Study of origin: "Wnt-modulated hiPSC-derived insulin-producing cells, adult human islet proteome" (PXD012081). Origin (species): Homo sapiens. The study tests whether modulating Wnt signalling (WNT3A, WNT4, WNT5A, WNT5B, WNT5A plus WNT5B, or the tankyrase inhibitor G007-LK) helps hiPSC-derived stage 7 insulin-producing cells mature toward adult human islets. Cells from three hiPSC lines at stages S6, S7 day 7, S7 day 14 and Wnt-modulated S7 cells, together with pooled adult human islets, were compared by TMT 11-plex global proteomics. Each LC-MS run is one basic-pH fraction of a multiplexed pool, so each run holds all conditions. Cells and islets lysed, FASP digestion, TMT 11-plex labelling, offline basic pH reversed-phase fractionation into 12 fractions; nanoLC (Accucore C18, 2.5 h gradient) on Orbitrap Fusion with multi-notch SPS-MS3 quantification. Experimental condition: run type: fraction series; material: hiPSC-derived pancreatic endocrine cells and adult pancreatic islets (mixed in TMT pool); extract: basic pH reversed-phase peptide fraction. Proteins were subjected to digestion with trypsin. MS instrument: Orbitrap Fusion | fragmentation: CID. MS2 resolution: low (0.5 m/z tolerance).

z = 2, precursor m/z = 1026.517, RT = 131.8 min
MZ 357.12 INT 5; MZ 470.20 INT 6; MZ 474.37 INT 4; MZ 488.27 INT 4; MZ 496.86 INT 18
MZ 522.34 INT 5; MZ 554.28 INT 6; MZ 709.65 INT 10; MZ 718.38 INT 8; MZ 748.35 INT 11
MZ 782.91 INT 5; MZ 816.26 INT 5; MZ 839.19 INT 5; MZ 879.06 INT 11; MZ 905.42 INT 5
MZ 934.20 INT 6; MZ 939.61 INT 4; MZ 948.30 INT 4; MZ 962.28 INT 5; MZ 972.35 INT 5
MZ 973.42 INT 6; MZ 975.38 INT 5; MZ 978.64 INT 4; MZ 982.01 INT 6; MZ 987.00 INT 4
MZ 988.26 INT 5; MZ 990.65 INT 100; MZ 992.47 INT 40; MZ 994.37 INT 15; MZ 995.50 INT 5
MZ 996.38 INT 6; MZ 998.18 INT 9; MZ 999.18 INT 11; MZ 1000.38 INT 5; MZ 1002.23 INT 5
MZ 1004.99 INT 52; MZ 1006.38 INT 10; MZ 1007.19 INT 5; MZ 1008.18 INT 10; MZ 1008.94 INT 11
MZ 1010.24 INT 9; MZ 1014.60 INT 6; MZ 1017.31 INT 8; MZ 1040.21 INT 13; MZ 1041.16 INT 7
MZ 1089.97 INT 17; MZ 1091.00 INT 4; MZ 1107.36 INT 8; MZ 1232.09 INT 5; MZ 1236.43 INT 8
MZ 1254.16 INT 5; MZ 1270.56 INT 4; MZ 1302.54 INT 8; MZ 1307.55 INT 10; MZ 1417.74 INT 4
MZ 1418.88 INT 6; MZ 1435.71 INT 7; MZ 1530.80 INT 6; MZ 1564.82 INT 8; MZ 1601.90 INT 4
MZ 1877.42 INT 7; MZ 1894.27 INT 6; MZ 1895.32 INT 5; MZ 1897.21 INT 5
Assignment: [Acetyl]-MNSLEQAEDLK[TMT6plex]AFER (confidence 99%)
Mods: acetylation on the N-terminus and a TMT 6/10/11-plex tag on K11
Molecular formula: C85[13C]4H143N22[15N]O30S
Explained intensity: 27%
Species: Homo sapiens
Ion assignments:
m/z 357.12: b(3)-H2O
m/z 470.20: b(4)-H2O
m/z 554.28: y(7)++
m/z 709.65: y(10)-H2O++ or y(10)-NH3++
m/z 718.38: y(10)++
m/z 782.91: y(11)++
m/z 816.26: b(7)
m/z 839.19: y(12)++
m/z 879.06: y(5)
m/z 975.38: y(6)-NH3
m/z 992.47: y(6)
m/z 1017.31: prec-H2O++
m/z 1107.36: y(7)
m/z 1236.43: y(8)
m/z 1307.55: y(9)
m/z 1417.74: y(10)-H2O
m/z 1435.71: y(10)
m/z 1530.80: b(11)
m/z 1564.82: y(11)